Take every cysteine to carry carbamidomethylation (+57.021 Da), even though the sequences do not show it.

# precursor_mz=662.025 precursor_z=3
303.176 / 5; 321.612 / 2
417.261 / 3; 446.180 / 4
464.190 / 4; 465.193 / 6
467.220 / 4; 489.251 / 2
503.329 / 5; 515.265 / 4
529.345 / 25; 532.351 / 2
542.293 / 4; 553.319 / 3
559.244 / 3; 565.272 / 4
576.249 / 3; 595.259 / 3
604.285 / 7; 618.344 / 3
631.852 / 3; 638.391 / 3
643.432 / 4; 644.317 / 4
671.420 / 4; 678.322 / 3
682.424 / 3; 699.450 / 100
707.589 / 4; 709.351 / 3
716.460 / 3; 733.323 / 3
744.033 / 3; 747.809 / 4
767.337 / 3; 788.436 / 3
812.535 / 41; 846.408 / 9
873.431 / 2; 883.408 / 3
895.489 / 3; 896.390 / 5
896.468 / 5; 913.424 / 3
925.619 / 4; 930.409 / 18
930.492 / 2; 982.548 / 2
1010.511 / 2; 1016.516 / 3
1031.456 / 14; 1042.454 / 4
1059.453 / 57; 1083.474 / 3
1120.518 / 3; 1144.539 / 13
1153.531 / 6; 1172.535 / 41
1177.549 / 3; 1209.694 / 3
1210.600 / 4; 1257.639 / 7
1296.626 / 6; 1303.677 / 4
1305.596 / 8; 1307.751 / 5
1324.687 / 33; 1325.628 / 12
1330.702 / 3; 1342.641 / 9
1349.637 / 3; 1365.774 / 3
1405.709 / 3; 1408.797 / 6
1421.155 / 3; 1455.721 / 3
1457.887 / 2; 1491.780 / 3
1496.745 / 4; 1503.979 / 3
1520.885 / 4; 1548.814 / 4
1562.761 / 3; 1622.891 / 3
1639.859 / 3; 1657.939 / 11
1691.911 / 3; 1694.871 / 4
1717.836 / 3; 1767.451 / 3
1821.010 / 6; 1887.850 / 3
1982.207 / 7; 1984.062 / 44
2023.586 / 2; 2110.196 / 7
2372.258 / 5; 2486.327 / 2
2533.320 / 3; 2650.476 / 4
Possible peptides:
* YYHLTHDELIGLLLQR | confident, 99%
Monoisotopic mass: 1983.0578 Da | Matched intensity: 57% | Cleavages seen: 11 of 15 | From protein: Rab11 family-interacting protein 5 (Rab11fip5, Q8R361) | Residues: 589-604 | Species: Mus musculus | Observed mass: 1983.053 Da | Stretches of unproven order: L4-T5, H6-D7, Q15-R16
Peak identities:
y2	303.176
b3-H2O	446.180
b3	464.190
int(YHLT)	515.265
y4	529.345
y14(3+)	553.319
b5	678.322
y6-NH3	682.424
y6	699.450
y7	812.535
b15-H2O(2+)	896.468
y8	925.619
b7	930.409
a8	1031.456
b8	1059.453
a9	1144.539
b9	1172.535
b11	1342.641
b12	1455.721
y13	1520.885
y14	1657.939
y15	1821.010
precursor	1984.062

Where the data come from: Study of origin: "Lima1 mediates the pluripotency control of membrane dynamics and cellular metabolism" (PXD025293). Sample species: Mus musculus. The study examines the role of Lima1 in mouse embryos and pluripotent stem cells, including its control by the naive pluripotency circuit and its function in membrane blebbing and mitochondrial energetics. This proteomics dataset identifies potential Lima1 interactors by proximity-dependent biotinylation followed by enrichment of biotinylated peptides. Sample conditions: treatment: proximity-dependent biotinylation of Lima1 interactors; extract: anti-biotin antibody enrichment of biotinylated peptides. Peptides were produced with trypsin as the protease. MS/MS acquired on timsTOF Pro. The software merged each recognised isotope cluster into one peak at charge 1.